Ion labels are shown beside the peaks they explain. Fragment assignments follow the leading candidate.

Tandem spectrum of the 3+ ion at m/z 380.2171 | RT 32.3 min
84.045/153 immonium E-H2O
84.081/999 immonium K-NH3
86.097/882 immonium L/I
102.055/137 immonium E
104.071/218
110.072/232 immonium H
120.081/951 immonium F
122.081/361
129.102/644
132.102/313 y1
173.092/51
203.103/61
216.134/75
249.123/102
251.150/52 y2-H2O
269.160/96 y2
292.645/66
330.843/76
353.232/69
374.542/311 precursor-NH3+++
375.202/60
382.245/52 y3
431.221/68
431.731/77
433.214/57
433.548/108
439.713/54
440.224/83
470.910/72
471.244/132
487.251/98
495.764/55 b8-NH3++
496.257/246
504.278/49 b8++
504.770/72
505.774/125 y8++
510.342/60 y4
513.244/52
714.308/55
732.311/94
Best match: KEFSHKIHL
Conf.: likely
Alternatives: KSEQQRLHL [long shot]
Measured neutral mass: 1137.629 Da

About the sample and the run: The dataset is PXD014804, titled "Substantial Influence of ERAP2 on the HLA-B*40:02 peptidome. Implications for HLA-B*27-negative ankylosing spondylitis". This sample is of Homo sapiens origin. The sample: strain: HMy2.C1R transfected with HLA-B*40:02; material: B lymphoblastoid cells; extract: HLA class I-bound peptides (W6/32 immunoaffinity, acid elution). Sample preparation did not include digestion with a protease. Tandem mass spectra were obtained on Q Exactive by means of HCD fragmentation.